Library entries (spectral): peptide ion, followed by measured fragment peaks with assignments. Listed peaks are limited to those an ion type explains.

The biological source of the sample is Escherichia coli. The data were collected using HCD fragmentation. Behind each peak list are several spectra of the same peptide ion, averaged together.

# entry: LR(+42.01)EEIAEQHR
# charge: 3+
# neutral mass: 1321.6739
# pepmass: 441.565
mz:101.071 | h:13 | annotation:immonium Q
mz:102.055 | h:34 | annotation:immonium E
mz:110.072 | h:100 | annotation:immonium H
mz:112.087 | h:9 | annotation:immonium R-NH3
mz:157.134 | h:13 | annotation:internal-IA-CO
mz:158.092 | h:11 | annotation:y1-NH3
mz:175.119 | h:83 | annotation:y1
mz:185.129 | h:9 | annotation:internal-IA
mz:212.108 | h:9 | annotation:y3-NH3(2+)
mz:276.138 | h:13 | annotation:y4-H2O(2+)
mz:285.648 | h:8 | annotation:b4(2+)
mz:312.178 | h:28 | annotation:y2
mz:320.661 | h:15 | annotation:y5(2+)
mz:423.233 | h:39 | annotation:b3-H2O
mz:435.561 | h:21 | annotation:precursor-H2O(3+)
mz:435.894 | h:24 | annotation:precursor-NH3(3+)
mz:542.293 | h:10 | annotation:a4
mz:551.269 | h:11 | annotation:y4-H2O
mz:552.275 | h:45 | annotation:b4-H2O
mz:569.280 | h:50 | annotation:y4
mz:570.287 | h:72 | annotation:b4
mz:622.303 | h:9 | annotation:y5-H2O
mz:623.294 | h:9 | annotation:y5-NH3
mz:640.316 | h:51 | annotation:y5
mz:665.363 | h:20 | annotation:b5-H2O
mz:683.374 | h:29 | annotation:b5
mz:736.403 | h:12 | annotation:b6-H2O
mz:754.410 | h:15 | annotation:b6
END
Match probability: 0.99

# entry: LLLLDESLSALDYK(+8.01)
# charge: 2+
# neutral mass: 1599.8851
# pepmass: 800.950
mz:102.055 | h:14 | annotation:immonium E
mz:136.075 | h:41 | annotation:immonium Y
mz:137.116 | h:28 | annotation:y1-H2O
mz:155.127 | h:18 | annotation:y1
mz:199.180 | h:100 | annotation:a2
mz:227.175 | h:83 | annotation:b2
mz:300.154 | h:11 | annotation:internal-ALD
mz:318.190 | h:30 | annotation:y2
mz:340.259 | h:8 | annotation:b3
mz:387.186 | h:9 | annotation:internal-SALD
mz:433.216 | h:13 | annotation:y3
mz:546.301 | h:9 | annotation:y4
mz:617.337 | h:8 | annotation:y5
mz:704.371 | h:12 | annotation:y6
mz:904.481 | h:8 | annotation:y8
END
Match probability: 0.99